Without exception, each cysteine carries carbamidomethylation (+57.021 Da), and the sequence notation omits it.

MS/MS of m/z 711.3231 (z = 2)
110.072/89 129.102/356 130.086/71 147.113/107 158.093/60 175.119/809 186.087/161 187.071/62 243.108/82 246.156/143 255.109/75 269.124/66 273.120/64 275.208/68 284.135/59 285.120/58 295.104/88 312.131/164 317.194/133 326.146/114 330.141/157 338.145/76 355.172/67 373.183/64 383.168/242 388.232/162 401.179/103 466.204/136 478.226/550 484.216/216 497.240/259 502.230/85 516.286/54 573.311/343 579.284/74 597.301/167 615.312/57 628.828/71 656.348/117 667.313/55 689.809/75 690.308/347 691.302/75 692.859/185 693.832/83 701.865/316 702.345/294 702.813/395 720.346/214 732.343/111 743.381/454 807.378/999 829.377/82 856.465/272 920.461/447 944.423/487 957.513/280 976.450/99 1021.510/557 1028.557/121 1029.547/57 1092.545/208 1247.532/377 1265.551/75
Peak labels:
158.093,a2
175.119,y1
186.087,b2
273.120,y2-NH3
478.226,y4
497.240,y8^2+
690.308,y6
691.302,y6 iso1
702.813,parent-NH3^2+
732.343,b6
944.423,b8
976.450,y8-NH3
1247.532,b11
Peptide call: ANNEFRPDTSDR
Estimated confidence: secure, 99%
Modified residues: none | Monoisotopic mass: 1420.6331 Da | Explained intensity: 30% | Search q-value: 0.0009 | Neutral mass: 1420.632 Da
Probable co-eluting peptide: AGGGSATLSM(+15.99)GQAAAR [z=2] - b4 243.108, y2 246.156, y3 317.194, b5 330.141, y4 388.232, b6 401.179, b7 502.230, y5 516.286, y6 573.311, b8 615.312, b9 702.345, y7 720.346, y8 807.378, y9 920.461, y10 1021.510, y11 1092.545

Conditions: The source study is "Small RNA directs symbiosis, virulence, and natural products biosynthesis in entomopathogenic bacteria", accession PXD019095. The sample derives from Photorhabdus laumondii. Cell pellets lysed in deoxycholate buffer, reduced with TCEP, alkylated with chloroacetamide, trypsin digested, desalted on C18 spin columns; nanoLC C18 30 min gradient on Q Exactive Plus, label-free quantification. Digestion of the proteins employed trypsin.